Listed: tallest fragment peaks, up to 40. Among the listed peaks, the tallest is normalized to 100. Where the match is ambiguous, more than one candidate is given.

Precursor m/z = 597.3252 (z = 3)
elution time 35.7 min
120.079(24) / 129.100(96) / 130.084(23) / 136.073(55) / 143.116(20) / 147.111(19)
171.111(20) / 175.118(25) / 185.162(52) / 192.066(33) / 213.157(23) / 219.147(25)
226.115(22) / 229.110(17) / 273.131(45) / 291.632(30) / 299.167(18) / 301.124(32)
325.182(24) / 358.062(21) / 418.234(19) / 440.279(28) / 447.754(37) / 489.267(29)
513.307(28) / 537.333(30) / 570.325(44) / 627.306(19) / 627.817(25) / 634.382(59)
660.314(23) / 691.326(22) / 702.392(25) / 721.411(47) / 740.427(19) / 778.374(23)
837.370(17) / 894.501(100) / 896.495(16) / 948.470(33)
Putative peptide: HYSPPPVYKSPPPPVK
Conf.: 0.99
Calculated mass: 1788.9563 Da; Bonds covered: 8 of 15; Neutral mass: 1788.954 Da; Residues the ladder does not order: H1-Y2, S3-P5, P6-V7, Y8-K9, P13-V15
Marked peaks:
  129.100 y1-H2O
  130.084 y1-NH3
  136.073 imm. Y
  147.111 y1
  273.131 a2
  291.632 b5^2+
  301.124 b2
  440.279 y4
  537.333 y5
  627.306 b11^2+
  634.382 y6
  721.411 y7
  778.374 b7

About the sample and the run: The sample analysed here came from Arabidopsis thaliana. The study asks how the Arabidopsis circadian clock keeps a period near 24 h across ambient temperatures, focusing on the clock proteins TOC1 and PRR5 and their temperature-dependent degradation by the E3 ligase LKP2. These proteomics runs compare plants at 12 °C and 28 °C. Cleaved with trypsin. The peptide ions were fragmented by HCD; the mass spectrometer was Orbitrap Exploris 480.